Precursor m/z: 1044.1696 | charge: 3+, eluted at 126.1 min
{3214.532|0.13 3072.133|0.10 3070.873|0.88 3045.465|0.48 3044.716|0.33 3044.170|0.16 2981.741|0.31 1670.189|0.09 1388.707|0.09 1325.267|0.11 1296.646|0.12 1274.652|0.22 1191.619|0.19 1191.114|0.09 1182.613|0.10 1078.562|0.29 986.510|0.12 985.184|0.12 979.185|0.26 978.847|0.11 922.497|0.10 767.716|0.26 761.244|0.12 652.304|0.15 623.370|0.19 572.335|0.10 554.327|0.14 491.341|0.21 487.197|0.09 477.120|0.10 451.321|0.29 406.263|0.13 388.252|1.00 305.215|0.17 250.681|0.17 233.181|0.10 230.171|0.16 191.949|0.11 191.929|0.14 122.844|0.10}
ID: [TMTpro]-T[Phospho]PS[Phospho]PEPVDK[TMTpro]DFYSEFGDK[TMTpro]
Confidence: good
Formula: C117[13C]21H209N23[15N]6O48P2 | Theoretical neutral mass: 3129.4807 Da | Bonds covered: 6 of 17 | Source protein: Nischarin (Nisch, Q80TM9) | Order not shown by the fragments: T1-S3, P4-D8, K9-D10, F11-Y12, S13-F15, G16-D17
Peaks accounted for:
{3214.532|0.13(?) 3072.133|0.10(?) 3070.873|0.88(?) 3045.465|0.48(?) 3044.716|0.33(?) 3044.170|0.16(?) 2981.741|0.31(?) 1670.189|0.09(?) 1388.707|0.09(?) 1325.267|0.11(?) 1296.646|0.12(y8) 1274.652|0.22(?) 1191.619|0.19(y15++ iso1) 1191.114|0.09(y15++) 1182.613|0.10(?) 1078.562|0.29(?) 986.510|0.12(y6) 985.184|0.12(?) 979.185|0.26(?) 978.847|0.11(?) 922.497|0.10(y10++) 767.716|0.26(?) 761.244|0.12(?) 652.304|0.15(b3-H3PO4) 623.370|0.19(y3) 572.335|0.10(?) 554.327|0.14(?) 491.341|0.21(?) 487.197|0.09(?) 477.120|0.10(?) 451.321|0.29(y1) 406.263|0.13(?) 388.252|1.00(?) 305.215|0.17(whole tag) 250.681|0.17(?) 233.181|0.10(?) 230.171|0.16(?) 191.949|0.11(?) 191.929|0.14(?) 122.844|0.10(?)}

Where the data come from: Sample: Mus musculus. Experimental condition: material: whole brain; time: postnatal day 21; extract: phosphopeptide immunoaffinity enrichment. Cleavage enzyme: trypsin. Spectra from Orbitrap Fusion, fragmentation method HCD.